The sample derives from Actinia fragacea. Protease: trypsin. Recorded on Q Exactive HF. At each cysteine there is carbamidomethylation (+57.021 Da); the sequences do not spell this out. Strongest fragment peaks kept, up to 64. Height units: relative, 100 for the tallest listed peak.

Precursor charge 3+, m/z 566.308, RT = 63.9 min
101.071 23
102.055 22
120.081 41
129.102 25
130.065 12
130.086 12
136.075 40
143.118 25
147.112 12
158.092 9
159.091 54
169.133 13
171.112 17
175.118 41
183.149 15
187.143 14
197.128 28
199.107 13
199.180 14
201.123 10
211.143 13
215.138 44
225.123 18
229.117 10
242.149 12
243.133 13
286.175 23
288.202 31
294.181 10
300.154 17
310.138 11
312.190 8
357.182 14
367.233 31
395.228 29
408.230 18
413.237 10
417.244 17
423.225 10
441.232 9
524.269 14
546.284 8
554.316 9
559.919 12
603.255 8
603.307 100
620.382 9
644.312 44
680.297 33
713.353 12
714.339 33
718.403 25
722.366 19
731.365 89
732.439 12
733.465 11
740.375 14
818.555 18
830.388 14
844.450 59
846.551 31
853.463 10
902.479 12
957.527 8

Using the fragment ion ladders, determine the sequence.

Precursor m/z 566.308, charge 3+, neutral mass 1695.902 Da.

Reading from the C-terminal end, the y series starts at water plus a proton (19.018):
y1 175.118: +156.100 = R
y2 288.202: +113.084 = L/I
y3 417.244: +129.042 = E
y4 546.284: +129.040 = E
y5 603.307: +57.023 = G
y6 731.365: +128.058 = Q
y7 844.450: +113.085 = L/I
y8 957.527: +113.077 = L/I
Step from the final y ion to the whole peptide (MH+): 739.38 = a gap, left open

b-ion series, N-terminus onward, starting at 1.007 (a proton):
b2 243.133: +242.126 = perhaps E + L/I, or K + N (order unknown)
b3 300.154: +57.021 = G
b4 413.237: +113.083 = L/I
b 740.375: +327.138 = a gap, left open
b 853.463: +113.088 = L/I

What the steps support is (242.126 Da)GL(327.138 Da)LLQGEELR; they leave the rest open. Any L could be I.

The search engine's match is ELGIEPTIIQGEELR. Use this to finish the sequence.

Gap 242.126 -> EL (242.127)
Gap 327.138 -> EPT (327.143)
Calculated mass 1695.904 Da; observed 1695.902 Da.

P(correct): 99%
Identified fragments: {"603.31": "y5+", "731.37": "y6+", "844.45": "y7+", "215.14": "a2+", "175.12": "y1+", "714.34": "y6-NH3+", "288.20": "y2+", "395.23": "b4-H2O+", "143.12": "int(LG-CO)", "101.07": "Imm-Q", "102.06": "a1+", "722.37": "b7-H2O+", "225.12": "b2-H2O+", "300.15": "b3+", "171.11": "int(LG)", "417.24": "y3+", "524.27": "b5-H2O+", "357.18": "y6-H2O++", "740.38": "b7+", "243.13": "b2+", "199.11": "int(PT)", "242.15": "int(IQ)", "713.35": "y6-H2O+", "294.18": "int(PTI-H2O)", "413.24": "b4+", "853.46": "b8+", "441.23": "int(IEPT)", "158.09": "y1-NH3+", "312.19": "int(PTI)", "957.53": "y8+", "546.28": "y4+"}